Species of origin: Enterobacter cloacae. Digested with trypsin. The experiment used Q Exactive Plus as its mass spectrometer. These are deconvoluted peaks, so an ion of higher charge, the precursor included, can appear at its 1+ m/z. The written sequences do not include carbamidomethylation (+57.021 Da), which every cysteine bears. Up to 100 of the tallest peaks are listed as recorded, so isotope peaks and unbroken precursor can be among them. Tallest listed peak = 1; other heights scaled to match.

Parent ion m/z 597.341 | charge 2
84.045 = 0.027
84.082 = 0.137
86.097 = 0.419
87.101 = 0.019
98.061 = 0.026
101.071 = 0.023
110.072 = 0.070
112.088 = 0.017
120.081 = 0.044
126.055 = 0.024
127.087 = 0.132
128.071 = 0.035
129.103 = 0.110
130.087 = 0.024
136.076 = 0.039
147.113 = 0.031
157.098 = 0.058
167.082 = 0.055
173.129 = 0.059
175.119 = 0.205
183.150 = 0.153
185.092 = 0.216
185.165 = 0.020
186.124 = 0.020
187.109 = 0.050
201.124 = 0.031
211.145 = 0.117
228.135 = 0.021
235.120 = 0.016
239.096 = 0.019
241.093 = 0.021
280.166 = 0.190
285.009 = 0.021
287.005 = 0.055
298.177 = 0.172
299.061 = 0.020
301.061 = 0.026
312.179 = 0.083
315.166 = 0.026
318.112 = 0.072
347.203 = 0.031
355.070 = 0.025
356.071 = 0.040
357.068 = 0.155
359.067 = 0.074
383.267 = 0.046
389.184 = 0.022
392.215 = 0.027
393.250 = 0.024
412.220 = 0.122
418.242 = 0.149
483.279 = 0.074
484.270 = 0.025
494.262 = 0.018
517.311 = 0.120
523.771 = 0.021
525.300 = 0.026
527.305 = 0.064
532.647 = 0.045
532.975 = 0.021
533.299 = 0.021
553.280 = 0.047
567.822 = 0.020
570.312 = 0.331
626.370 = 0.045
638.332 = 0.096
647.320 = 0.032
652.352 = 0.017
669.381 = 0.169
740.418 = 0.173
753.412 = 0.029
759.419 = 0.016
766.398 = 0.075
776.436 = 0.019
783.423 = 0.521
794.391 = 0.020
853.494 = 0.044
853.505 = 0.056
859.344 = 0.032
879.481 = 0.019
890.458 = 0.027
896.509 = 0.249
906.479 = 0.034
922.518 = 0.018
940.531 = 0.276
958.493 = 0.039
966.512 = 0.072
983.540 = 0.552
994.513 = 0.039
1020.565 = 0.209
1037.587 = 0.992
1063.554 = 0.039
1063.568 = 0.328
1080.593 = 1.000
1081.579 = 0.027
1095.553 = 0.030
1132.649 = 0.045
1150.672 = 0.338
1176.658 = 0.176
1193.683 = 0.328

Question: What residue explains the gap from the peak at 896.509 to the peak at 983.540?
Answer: A gap of 87.031 fits serine (S), residue mass 87.032.

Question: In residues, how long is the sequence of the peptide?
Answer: It contains 10 residues.

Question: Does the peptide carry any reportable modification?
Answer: Yes, the following: carbamylation on K8.

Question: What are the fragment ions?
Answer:
86.097 immonium L/I
87.101 immonium L/I 13C
110.072 immonium H
112.088 immonium R-NH3
157.098 internal PS-CO
167.082 internal PS-H2O
173.129 internal SI-CO
175.119 y1
183.150 a2
185.092 internal PS
187.109 internal VS
201.124 internal SI
211.145 b2
228.135 internal IN
280.166 b3-H2O
298.177 b3
312.179 y2
315.166 internal SIN
392.215 y6²⁺
393.250 b4-H2O
412.220 internal PSIN
483.279 y3
525.300 b5
553.280 y4-NH3
570.312 y4
652.352 y5-NH3
669.381 y5
766.398 y6-NH3
783.423 y6
879.481 y7-NH3
896.509 y7
966.512 y8-NH3
983.540 y8
1063.568 y9-NH3
1080.593 y9
1193.683 p

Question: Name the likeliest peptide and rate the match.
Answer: IPSINVSK[+43.0058]HR
How sure: 90%

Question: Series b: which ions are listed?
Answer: b2, b3 and b5.

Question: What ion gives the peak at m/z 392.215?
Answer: mz=392.215; ion=y6²⁺; description=the last 6 residues (NVSKHR), charge 2+